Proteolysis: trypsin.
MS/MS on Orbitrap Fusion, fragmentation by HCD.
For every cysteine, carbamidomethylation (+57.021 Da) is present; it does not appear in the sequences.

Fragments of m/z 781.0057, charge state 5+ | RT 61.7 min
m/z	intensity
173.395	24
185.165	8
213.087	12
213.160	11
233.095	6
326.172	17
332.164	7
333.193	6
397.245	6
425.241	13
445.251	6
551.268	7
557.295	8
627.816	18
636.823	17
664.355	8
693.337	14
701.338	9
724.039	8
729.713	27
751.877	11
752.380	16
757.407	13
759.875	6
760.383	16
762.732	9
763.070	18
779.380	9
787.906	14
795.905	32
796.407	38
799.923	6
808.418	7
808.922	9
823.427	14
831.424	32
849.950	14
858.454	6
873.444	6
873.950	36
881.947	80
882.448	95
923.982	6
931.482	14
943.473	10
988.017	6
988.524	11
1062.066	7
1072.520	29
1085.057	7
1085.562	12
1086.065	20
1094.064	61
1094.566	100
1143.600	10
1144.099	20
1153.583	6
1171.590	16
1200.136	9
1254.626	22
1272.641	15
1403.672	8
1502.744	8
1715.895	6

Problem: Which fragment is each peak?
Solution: 333.193 y2 +WK, 551.268 y4 +AM[Oxidation], 664.355 y5 +L, 779.380 y6 +D, 760.383 y13++, 795.905 y14++ +A, 831.424 y15++ +A, 881.947 y16++ +T, 931.482 y17++ +V, 988.017 y18++ +L, 1094.064 y20++ +PD, 729.713 y20+++, 1143.600 y21++ +V, 762.732 y21+++, 1200.136 y22++ +I, 557.295 b6, 757.407 b8 +SI, 943.473 b10 +AD, 1072.520 b11 +E, 1171.590 b12 +V, 1272.641 b13 +T, 1403.672 b14 +M, 1502.744 b15 +V, 751.877 y13-NH3++, 849.950 y16-CH4SO++, 873.444 y16-NH3++, 1062.066 y20-CH4SO++, 1085.057 y20-H2O++, 1085.562 y20-NH3++, 1153.583 b12-H2O, 1254.626 b13-H2O, 185.165 int(VI-CO), 213.087 int(PD), 213.160 int(VI), 233.095 int(TM), 326.172 int(PDL), 332.164 int(VTM), 425.241 int(IVPD), 445.251 int(TMVI), 752.380 y13-NH3++ isotope, 763.070 y21+++ isotope, 796.407 y14++ isotope, 882.448 y16++ isotope, 988.524 y18++ isotope, 1086.065 y20-NH3++ isotope, 1094.566 y20++ isotope, 1144.099 y21++ isotope

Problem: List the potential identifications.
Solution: TGIN[Deamidated]GLSIADEVTMVIVPDLVTAATRPDGTIDLAM[Oxidation]WK [85%]